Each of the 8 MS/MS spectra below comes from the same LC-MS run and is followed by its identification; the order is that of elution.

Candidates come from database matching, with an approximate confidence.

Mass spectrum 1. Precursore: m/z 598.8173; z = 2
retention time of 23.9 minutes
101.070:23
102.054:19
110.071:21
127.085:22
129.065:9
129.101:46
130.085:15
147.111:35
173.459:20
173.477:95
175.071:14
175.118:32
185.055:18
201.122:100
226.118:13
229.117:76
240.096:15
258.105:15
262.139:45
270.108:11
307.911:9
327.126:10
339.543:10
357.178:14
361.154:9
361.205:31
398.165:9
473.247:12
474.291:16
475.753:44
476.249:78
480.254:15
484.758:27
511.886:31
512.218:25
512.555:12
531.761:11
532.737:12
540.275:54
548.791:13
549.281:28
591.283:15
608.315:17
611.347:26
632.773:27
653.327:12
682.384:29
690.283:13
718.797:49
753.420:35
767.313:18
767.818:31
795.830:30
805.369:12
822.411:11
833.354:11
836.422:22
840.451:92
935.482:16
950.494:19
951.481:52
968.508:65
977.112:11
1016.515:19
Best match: VEQSAAHIVDK [0.99]
Calculated monoisotopic mass: 1195.6197 Da
Share of listed intensity explained: 61%
From protein: Upstream stimulatory factor 1 (H4Q32_002967, A0ABQ8MPD3)
Assignments: 101.070 = immonium Q, 102.054 = immonium E, 110.071 = immonium H, 129.101 = y1-H2O, 130.085 = y1-NH3, 147.111 = y1, 201.122 = a2, 229.117 = b2, 240.096 = internal EQ-H2O, 258.105 = internal EQ, 262.139 = y2, 357.178 = b3, 361.205 = y3, 474.291 = y4, 475.753 = y9-H2O++, 476.249 = y9-NH3++, 484.758 = y9++, 540.275 = y10-H2O++, 549.281 = y10++, 611.347 = y5, 682.384 = y6, 753.420 = y7, 836.422 = b8, 840.451 = y8, 935.482 = b9, 950.494 = y9-H2O, 951.481 = y9-NH3, 968.508 = y9

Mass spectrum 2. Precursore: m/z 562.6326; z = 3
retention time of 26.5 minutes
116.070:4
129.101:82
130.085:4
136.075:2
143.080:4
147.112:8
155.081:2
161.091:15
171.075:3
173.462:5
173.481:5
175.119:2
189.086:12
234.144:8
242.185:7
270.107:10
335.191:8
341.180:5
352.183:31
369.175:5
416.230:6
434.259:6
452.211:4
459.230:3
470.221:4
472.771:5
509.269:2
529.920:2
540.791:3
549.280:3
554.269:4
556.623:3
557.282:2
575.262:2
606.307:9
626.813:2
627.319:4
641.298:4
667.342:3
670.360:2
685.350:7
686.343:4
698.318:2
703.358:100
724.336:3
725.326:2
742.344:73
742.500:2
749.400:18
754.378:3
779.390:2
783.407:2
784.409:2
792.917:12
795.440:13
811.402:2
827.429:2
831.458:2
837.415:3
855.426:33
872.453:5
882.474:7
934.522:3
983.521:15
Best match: TSGGRPADLKPGDVTSK [0.99]
Calculated monoisotopic mass: 1684.8744 Da
Share of listed intensity explained: 84%
Assignments: 129.101 = y1-H2O, 130.085 = y1-NH3, 147.112 = y1, 155.081 = internal PG, 161.091 = a2, 171.075 = b2-H2O, 189.086 = b2, 234.144 = y2, 242.185 = internal LK, 270.107 = internal PGD, 335.191 = y3, 352.183 = y7++, 369.175 = internal PGDV, 416.230 = y8++, 434.259 = y4, 459.230 = b5, 470.221 = internal PGDVT, 472.771 = y9++, 540.791 = b11++, 549.280 = y5, 556.623 = parent-H2O+++, 606.307 = y6, 626.813 = b13++, 627.319 = b7, 667.342 = b14-H2O++, 685.350 = y7-H2O, 703.358 = y7, 724.336 = b8-H2O, 742.344 = b8, 749.400 = y15++, 784.409 = y16-NH3++, 792.917 = y16++, 827.429 = a9, 831.458 = y8, 837.415 = b9-H2O, 855.426 = b9, 983.521 = b10

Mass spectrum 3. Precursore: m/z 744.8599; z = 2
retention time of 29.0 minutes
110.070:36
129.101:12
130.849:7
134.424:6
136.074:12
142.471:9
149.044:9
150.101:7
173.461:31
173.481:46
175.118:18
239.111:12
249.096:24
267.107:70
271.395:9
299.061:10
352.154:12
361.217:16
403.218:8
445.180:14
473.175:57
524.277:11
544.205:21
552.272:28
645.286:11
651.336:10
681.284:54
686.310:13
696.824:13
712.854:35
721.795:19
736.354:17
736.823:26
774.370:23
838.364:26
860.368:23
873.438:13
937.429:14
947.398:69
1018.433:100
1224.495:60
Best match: VTVDHVSQM[+15.9949]DSVR [0.90]
Calculated monoisotopic mass: 1487.7038 Da
Share of listed intensity explained: 24%
Assignments: 110.070 = immonium H, 175.118 = y1, 361.217 = y3, 524.277 = a5, 552.272 = b5, 651.336 = b6, 686.310 = y12-H2O++, 712.854 = parent-CH4SO++, 774.370 = y7-CH4SO, 838.364 = y7, 873.438 = y8-CH4SO, 937.429 = y8

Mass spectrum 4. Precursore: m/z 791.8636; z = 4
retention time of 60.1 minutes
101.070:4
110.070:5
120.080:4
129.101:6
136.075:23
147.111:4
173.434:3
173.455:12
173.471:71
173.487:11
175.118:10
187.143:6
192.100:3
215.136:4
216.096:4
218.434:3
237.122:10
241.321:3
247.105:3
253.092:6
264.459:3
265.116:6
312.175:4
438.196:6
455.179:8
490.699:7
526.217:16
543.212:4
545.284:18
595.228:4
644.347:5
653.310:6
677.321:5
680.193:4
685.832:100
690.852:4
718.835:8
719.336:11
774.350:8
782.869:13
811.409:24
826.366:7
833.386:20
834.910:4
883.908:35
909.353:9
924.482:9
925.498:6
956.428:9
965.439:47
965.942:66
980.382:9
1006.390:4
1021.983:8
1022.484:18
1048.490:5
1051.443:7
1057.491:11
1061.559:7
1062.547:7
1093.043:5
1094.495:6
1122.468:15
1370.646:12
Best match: YTSQDEQGAAAIYTTQMDEHLGGSAVQHR [0.99]
Calculated monoisotopic mass: 3163.4265 Da
Share of listed intensity explained: 52%
Assignments: 101.070 = immonium Q, 110.070 = immonium H, 136.075 = immonium Y, 175.118 = y1, 216.096 = internal GSA, 237.122 = a2, 247.105 = b2-H2O, 265.116 = b2, 312.175 = y2, 595.228 = b5, 653.310 = y12++, 718.835 = y13++, 719.336 = y13++ M+1, 774.350 = y14-NH3++, 782.869 = y14++, 811.409 = y8, 833.386 = y15++, 883.908 = y16++, 909.353 = b8, 924.482 = y9, 956.428 = y17-H2O++, 965.439 = y17++, 965.942 = y17++ M+1, 980.382 = b9, 1021.983 = y18++, 1022.484 = y18++ M+1, 1048.490 = y19-H2O++, 1057.491 = y19++, 1061.559 = y10, 1122.468 = b11

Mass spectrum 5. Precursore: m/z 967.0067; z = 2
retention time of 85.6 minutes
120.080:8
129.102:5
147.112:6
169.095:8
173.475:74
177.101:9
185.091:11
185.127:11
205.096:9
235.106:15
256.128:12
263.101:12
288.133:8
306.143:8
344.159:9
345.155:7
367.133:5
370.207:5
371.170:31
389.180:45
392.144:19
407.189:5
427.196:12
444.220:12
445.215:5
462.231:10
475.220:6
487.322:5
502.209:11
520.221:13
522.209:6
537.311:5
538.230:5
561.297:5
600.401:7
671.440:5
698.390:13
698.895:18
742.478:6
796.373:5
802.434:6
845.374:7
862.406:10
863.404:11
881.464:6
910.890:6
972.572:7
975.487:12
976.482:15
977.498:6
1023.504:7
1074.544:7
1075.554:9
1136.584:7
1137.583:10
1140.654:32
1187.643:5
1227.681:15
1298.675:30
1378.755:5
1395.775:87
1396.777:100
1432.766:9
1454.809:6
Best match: GFTTMPASPATEAALNIIK [0.99]
Calculated monoisotopic mass: 1932.0026 Da
Share of listed intensity explained: 49%
Assignments: 120.080 = immonium F, 129.102 = y1-H2O, 147.112 = y1, 177.101 = a2, 205.096 = b2, 256.128 = internal PAS, 288.133 = b3-H2O, 306.143 = b3, 370.207 = internal AALN, 389.180 = b4-H2O, 407.189 = b4, 487.322 = y4, 520.221 = b5-H2O, 538.230 = b5, 600.401 = y5, 671.440 = y6, 698.390 = y14++, 698.895 = y14++ M+1, 742.478 = y7, 972.572 = y9, 1140.654 = y11, 1227.681 = y12, 1378.755 = y14-NH3, 1395.775 = y14, 1396.777 = y14 M+1

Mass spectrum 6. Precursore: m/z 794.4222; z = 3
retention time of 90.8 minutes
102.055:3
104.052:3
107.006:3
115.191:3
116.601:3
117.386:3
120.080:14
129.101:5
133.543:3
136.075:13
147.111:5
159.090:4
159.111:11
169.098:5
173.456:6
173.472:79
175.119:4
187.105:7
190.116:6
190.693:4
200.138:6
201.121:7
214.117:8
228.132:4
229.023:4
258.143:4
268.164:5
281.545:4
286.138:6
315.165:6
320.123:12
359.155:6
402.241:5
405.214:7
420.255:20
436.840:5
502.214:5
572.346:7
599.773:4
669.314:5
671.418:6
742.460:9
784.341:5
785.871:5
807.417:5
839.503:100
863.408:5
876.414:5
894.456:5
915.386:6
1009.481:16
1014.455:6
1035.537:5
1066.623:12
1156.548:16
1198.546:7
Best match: SVGDPNVDMVTTVNIPAVAVINR [0.99]
Calculated monoisotopic mass: 2380.2420 Da
Share of listed intensity explained: 50%
From protein: Lysosome membrane protein 2 (H4Q32_019817, A0ABQ8LMQ4)
Assignments: 104.052 = immonium M, 159.111 = a2, 169.098 = b2-H2O, 175.119 = y1, 187.105 = b2, 200.138 = internal NI-CO, 201.121 = internal VT, 214.117 = internal NV, 228.132 = internal NI, 268.164 = internal PAV, 315.165 = internal TVN, 359.155 = b4, 402.241 = y3, 420.255 = y8++, 572.346 = y5, 669.314 = b7, 671.418 = y6, 742.460 = y7, 784.341 = b8, 839.503 = y8, 915.386 = b9, 1014.455 = b10, 1066.623 = y10, 1198.546 = b12-H2O

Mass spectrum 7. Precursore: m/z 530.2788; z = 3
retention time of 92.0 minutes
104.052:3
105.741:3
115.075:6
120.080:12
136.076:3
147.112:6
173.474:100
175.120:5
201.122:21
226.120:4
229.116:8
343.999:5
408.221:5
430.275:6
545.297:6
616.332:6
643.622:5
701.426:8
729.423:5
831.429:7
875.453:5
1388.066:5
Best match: VEQLMMQLADLAAR [0.90]
Calculated monoisotopic mass: 1587.8113 Da
Share of listed intensity explained: 26%
Assignments: 104.052 = immonium M, 175.120 = y1, 201.122 = a2, 229.116 = b2, 430.275 = y4, 545.297 = y5, 616.332 = y6, 729.423 = y7

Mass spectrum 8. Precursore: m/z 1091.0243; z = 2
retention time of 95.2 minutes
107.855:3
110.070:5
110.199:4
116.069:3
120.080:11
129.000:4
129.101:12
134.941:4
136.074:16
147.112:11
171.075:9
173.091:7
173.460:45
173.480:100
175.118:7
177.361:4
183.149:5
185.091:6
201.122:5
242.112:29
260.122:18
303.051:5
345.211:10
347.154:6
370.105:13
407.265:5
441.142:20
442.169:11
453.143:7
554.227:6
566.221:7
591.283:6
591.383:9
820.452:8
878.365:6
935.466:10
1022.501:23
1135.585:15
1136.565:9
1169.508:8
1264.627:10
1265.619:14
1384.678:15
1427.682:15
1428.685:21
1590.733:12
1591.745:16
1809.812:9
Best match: STAISMYYELSDNDLAFIK [0.99]
Calculated monoisotopic mass: 2180.0347 Da
Share of listed intensity explained: 43%
Assignments: 120.080 = immonium F, 129.101 = y1-H2O, 136.074 = immonium Y, 147.112 = y1, 171.075 = b2-H2O, 242.112 = b3-H2O, 260.122 = b3, 407.265 = y3, 591.283 = b6, 591.383 = y5, 820.452 = y7, 935.466 = y8, 1022.501 = y9, 1135.585 = y10, 1264.627 = y11, 1427.682 = y12, 1428.685 = y12 M+1, 1590.733 = y13, 1591.745 = y13 M+1

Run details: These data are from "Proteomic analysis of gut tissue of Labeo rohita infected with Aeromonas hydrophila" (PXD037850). Taxon: Labeo rohita. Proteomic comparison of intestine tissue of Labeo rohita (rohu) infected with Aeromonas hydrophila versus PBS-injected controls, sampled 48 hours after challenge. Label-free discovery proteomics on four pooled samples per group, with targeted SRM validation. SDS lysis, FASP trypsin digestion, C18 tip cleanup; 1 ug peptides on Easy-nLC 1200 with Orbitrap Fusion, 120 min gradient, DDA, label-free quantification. Sample details: material: intestine tissue; treatment: vehicle (PBS injection); time: 48 hours post infection. Enzyme: trypsin. Acquired on Orbitrap Fusion with HCD.